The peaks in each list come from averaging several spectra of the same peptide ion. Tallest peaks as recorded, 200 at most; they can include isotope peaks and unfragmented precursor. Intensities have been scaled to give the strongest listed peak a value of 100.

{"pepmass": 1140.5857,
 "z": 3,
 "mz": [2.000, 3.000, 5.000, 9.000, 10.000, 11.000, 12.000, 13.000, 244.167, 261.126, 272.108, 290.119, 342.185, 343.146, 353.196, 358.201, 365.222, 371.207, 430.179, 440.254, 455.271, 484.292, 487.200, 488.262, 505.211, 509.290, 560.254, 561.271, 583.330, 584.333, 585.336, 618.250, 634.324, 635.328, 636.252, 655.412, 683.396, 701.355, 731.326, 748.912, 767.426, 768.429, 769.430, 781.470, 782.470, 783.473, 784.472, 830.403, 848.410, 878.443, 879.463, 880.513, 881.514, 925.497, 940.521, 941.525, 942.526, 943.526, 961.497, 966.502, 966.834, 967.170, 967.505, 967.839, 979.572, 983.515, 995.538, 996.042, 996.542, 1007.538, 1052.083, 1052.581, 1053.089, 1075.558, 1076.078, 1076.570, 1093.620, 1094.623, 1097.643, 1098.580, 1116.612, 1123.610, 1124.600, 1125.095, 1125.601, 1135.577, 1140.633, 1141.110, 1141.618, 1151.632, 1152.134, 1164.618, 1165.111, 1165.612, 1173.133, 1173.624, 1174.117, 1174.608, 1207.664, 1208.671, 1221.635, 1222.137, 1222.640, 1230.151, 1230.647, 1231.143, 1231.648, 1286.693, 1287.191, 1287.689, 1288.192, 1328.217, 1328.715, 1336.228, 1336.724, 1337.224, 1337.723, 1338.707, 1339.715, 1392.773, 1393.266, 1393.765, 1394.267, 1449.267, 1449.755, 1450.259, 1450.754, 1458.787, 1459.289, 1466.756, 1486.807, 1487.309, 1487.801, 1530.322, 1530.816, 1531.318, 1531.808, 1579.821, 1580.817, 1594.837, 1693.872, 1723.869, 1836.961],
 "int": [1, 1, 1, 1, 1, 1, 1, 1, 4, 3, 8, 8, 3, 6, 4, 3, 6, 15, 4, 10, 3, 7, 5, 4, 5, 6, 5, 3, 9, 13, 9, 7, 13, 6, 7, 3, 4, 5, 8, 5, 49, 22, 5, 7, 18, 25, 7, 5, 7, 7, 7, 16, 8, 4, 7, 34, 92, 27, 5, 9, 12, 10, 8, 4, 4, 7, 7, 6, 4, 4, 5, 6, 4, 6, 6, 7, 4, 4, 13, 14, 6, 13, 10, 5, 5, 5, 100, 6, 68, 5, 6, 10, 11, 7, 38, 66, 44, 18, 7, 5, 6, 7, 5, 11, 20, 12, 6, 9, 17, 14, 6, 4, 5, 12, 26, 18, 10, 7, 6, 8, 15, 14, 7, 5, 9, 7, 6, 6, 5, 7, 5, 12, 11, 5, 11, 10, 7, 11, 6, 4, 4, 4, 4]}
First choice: GMTASGMIVINPPWKLEQQMNNVLPWLHSK, near certain, 99%
Mods: none
Theoretical neutral mass: 3418.7352 Da
Matched intensity: 52%
Backbone bonds with an ion: 22 of 29
Annotation:
ion	m/z
b3-H2O	272.108
b3	290.119
b4-H2O	343.146
y3-H2O	353.196
y3	371.207
b5-H2O	430.179
y4	484.292
b6-H2O	487.200
b6	505.211
int. PPWK	509.290
b7-H2O	618.250
b7	636.252
b8-H2O	731.326
y6	767.426
y6 iso1	768.429
y6 iso2	769.430
b9-H2O	830.403
b9	848.410
y7	880.513
y7 iso1	881.514
b10	961.497
y8	979.572
b11	1075.558
y17(2+)	1076.078
y17(2+) iso1	1076.570
y9	1093.620
y9 iso1	1094.623
y19-NH3(2+)	1164.618
y19-NH3(2+) iso1	1165.111
y19-NH3(2+) iso2	1165.612
y19(2+)	1173.133
y19(2+) iso1	1173.624
y19(2+) iso2	1174.117
y19(2+) iso3	1174.608
y10	1207.664
y10 iso1	1208.671
y20-NH3(2+)	1221.635
y20-NH3(2+) iso1	1222.137
y20-NH3(2+) iso2	1222.640
y20(2+)	1230.151
y20(2+) iso1	1230.647
y20(2+) iso2	1231.143
y20(2+) iso3	1231.648
y21(2+)	1286.693
y21(2+) iso1	1287.191
y21(2+) iso2	1287.689
y21(2+) iso3	1288.192
y22(2+)	1336.228
y22(2+) iso1	1336.724
y22(2+) iso2	1337.224
y22(2+) iso3	1337.723
y11	1338.707
y11 iso1	1339.715
y23(2+)	1392.773
y23(2+) iso1	1393.266
y23(2+) iso2	1393.765
y23(2+) iso3	1394.267
y24-H2O(2+)	1449.267
y24-H2O(2+) iso1	1449.755
y24-H2O(2+) iso2	1450.259
y24-H2O(2+) iso3	1450.754
y12	1466.756
y25(2+)	1486.807
y25(2+) iso1	1487.309
y25(2+) iso2	1487.801
y26(2+)	1530.322
y26(2+) iso1	1530.816
y26(2+) iso2	1531.318
y26(2+) iso3	1531.808
y13	1594.837
y14	1723.869
y15	1836.961

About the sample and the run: The sample under study is from Escherichia coli. Fragmentation = HCD.